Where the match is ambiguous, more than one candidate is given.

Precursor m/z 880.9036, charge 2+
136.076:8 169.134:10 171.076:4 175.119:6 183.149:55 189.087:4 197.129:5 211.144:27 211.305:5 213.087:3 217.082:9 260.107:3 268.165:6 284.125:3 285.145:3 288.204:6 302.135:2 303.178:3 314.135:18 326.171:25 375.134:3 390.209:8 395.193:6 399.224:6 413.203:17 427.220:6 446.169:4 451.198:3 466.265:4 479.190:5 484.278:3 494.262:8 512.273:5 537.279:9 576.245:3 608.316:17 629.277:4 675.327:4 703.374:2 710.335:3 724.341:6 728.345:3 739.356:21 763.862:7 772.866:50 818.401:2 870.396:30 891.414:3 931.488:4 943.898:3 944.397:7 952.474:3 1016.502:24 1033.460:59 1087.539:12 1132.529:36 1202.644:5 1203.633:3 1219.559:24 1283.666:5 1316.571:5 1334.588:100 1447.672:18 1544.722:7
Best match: TDPLN(+0.98)SVYMMAFSGAR
ID confidence: confident
PTMs: deamidation on N5
Formula: C76H117N19O25S2
Precursor mass error: +1.0 ppm
Bonds covered: 13 of 15
Protein's organism: Synechocystis sp.
Observed mass: 1759.793 Da
Residues whose order the peaks leave open: T1-D2, G14-A15
Peak identities: y1 at 175.119 | y3 at 303.178 | y4 at 390.209 | y5 at 537.279 | y6 at 608.316 | y7 at 739.356 | y8 at 870.396 | y9 at 1033.460 | y10 at 1132.529 | y11 at 1219.559 | y12 at 1334.588 | y13 at 1447.672 | y13 2+ at 724.341 | y14 at 1544.722 | y14 2+ at 772.866 | b2 at 217.082 | b3 at 314.135 | b4 at 427.220 | b6 at 629.277 | b7 at 728.345 | b8 at 891.414 | y12-H2O at 1316.571 | y14-H2O 2+ at 763.862 | b7-H2O at 710.335 | a2 at 189.087 | a4 at 399.224 | internal PL-CO at 183.149 | internal PL at 211.144 | internal DP at 213.087 | internal N(+0.98)SV-H2O at 284.125 | internal N(+0.98)SV at 302.135 | internal DPL at 326.171 | internal PLN(+0.98)S at 413.203 | internal PLN(+0.98)SV at 512.273 | immonium Y at 136.076

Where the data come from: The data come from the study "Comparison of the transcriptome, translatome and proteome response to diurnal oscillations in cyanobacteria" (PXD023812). The sample derives from Synechocystis sp. PCC 6803 substr. GT-I. Sample details: strain: PCC 6803 substrain GT-I; material: cells; medium: BG-11; setting: turbidostat photobioreactor, artificial day-night light regime, 7% CO2. Digestion enzyme: trypsin. Data were collected with HCD fragmentation on Q Exactive HF.